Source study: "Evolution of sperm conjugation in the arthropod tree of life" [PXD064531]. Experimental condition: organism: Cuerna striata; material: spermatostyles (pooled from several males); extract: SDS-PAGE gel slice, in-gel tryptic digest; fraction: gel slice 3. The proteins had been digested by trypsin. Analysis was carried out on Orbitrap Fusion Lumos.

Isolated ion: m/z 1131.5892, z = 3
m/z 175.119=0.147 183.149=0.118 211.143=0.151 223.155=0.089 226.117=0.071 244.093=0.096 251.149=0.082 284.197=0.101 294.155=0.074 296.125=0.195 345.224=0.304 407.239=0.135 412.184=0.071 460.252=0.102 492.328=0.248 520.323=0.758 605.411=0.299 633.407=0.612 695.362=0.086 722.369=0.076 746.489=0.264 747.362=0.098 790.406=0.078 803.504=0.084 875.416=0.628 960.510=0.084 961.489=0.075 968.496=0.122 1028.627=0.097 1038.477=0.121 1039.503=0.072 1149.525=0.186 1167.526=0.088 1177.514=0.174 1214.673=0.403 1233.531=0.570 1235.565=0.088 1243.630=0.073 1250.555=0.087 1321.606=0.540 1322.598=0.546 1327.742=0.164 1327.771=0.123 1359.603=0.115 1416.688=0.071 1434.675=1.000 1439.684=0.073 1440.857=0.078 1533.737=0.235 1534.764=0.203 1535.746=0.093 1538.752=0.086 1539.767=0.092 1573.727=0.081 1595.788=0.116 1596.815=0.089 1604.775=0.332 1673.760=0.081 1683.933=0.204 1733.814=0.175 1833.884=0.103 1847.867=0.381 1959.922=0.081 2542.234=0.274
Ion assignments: none made
Putative IDs: unassigned